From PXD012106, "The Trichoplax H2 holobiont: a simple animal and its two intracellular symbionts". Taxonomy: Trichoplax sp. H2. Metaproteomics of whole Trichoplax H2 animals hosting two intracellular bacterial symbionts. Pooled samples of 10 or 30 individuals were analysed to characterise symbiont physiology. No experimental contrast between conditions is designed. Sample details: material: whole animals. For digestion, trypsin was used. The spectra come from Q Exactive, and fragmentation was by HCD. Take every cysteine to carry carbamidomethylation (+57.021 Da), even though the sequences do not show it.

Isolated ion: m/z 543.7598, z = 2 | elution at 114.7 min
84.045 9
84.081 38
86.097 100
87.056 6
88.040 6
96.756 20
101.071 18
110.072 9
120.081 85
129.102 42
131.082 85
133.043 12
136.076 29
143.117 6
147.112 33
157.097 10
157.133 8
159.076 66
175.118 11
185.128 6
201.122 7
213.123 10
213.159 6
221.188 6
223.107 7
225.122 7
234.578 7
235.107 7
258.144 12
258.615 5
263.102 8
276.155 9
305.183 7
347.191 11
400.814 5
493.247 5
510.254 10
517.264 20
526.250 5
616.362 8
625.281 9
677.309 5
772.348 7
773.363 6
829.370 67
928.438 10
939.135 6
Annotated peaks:
m/z 84.045: Imm-E-H2O
m/z 84.081: Imm-K-NH3
m/z 88.040: Imm-D
m/z 120.081: Imm-F
m/z 129.102: y1-H2O
m/z 131.082: a2
m/z 136.076: Imm-Y
m/z 147.112: y1
m/z 157.097: internal-VG
m/z 159.076: b2
m/z 235.107: internal-YA
m/z 258.144: b3
m/z 263.102: internal-FD
m/z 276.155: y2
m/z 347.191: y3
m/z 510.254: y4
m/z 625.281: y5
m/z 772.348: y6
m/z 829.370: y7
m/z 928.438: y8
Candidates, best first:
1) SAVGFDYAEK	99%
Modified residues: none
Monoisotopic mass: 1085.5029 Da
Error: +1.9 ppm
Matched intensity: 64%
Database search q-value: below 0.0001
Protein: Src substrate cortactin (TRIADDRAFT_21918, B3RT04)
Observed mass: 1085.505 Da
Stretches of unproven order: S1-A2